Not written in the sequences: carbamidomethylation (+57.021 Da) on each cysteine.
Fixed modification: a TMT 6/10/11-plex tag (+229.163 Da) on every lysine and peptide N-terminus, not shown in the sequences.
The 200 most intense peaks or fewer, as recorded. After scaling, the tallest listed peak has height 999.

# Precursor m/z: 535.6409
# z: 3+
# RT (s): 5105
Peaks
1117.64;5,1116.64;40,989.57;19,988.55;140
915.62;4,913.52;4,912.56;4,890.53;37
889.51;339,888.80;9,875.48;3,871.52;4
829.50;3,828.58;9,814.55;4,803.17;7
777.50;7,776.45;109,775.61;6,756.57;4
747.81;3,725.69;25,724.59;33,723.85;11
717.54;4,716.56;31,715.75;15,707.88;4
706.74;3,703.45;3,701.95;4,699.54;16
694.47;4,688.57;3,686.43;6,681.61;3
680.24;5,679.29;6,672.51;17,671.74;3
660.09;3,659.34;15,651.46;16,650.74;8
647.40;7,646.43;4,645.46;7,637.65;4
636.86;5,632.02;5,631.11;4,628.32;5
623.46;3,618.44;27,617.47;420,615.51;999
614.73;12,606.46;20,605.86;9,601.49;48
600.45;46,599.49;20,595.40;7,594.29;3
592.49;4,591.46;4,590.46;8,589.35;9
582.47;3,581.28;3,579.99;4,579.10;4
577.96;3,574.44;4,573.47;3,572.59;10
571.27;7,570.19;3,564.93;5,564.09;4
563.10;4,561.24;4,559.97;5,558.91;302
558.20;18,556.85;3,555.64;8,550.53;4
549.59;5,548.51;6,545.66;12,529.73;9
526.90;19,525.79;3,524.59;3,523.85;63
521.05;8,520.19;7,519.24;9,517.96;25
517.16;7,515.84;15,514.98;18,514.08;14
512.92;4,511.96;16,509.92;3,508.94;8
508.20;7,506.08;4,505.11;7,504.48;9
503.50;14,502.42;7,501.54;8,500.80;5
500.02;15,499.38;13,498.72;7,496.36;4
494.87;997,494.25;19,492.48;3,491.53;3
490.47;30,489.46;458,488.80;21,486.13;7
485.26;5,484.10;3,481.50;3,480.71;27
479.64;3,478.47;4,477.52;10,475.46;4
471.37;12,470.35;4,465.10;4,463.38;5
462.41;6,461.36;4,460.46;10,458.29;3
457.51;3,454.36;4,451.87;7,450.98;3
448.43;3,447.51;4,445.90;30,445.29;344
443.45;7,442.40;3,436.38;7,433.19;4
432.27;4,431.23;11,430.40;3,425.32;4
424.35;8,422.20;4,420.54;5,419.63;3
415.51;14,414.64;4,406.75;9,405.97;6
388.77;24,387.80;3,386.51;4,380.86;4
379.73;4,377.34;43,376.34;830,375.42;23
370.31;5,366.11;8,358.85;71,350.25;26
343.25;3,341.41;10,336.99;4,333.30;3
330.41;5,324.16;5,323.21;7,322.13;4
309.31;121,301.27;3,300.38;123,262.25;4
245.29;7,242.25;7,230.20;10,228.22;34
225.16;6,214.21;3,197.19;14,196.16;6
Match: QCEELVQIK (99%)
Theoretical neutral mass: 1603.9009 Da
Backbone bonds with an ion: 5 of 8
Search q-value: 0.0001
From protein: Centromere protein F (CENPF, P49454)
Stretches of unproven order: Q1-E4
Ions assigned: 300.38 y3-H2O++ | 309.31 y3++ | 358.85 y4++ | 376.34 y1 | 377.34 y1 M+1 | 388.77 b4++ | 445.29 b5++ | 489.46 y2 | 490.47 y2 M+1 | 494.87 b6++ | 558.91 b7++ | 599.49 y3-H2O | 600.45 y3-NH3 | 606.46 b8-H2O++ | 615.51 b8++ | 617.47 y3 | 618.44 y3 M+1 | 716.56 y4 | 717.54 y4 M+1 | 776.45 b4 | 777.50 b4 M+1 | 889.51 b5 | 890.53 b5 M+1 | 988.55 b6 | 989.57 b6 M+1 | 1116.64 b7 | 1117.64 b7 M+1

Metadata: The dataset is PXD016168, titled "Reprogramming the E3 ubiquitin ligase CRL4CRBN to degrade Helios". Biological source: Homo sapiens. Sample details: run type: fraction series; strain: Jurkat; material: cells; health: T-cell acute lymphoblastic leukemia cell line; time: 4 hours; tmt channels: vehicle (DMSO) x3, ALV1 1 µM, ALV2 1 µM; fraction: 21. enzyme=trypsin. MS instrument: Orbitrap Fusion Lumos | fragmentation: CID. The fragment scans are low resolution (about ±0.5 m/z).